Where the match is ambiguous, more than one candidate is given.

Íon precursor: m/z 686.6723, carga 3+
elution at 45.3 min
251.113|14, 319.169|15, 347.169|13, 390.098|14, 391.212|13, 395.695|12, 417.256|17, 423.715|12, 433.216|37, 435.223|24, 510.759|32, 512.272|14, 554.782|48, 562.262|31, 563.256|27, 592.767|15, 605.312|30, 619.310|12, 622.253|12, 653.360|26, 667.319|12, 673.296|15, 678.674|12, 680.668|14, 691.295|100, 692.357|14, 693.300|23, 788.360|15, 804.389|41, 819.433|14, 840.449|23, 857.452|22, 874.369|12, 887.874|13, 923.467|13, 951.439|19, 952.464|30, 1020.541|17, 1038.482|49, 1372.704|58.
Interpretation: TPNALGVFGYSFLEENGSR (prob. 99%)
Modified residues: none; Formula: C92H136N24O30; Precursor mass error: +4.7 ppm; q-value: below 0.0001; Precursor neutral mass: 2056.995 Da; Order not shown by the fragments: T1-V7, F8-G9, G17-R19
Annotated peaks:
mz,ion
691.295,y6
1038.482,y9
804.389,y7
433.216,y4
562.262,y5
653.360,b7
857.452,b9
951.439,y8
319.169,y3
673.296,y6-H2O
592.767,y10-NH3^2+
680.668,precursor-H2O^3+

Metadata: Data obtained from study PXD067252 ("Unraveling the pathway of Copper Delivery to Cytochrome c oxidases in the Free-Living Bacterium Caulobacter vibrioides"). Sample source (organism): Caulobacter vibrioides NA1000. Digested with trypsin. Acquisition instrument: timsTOF Pro.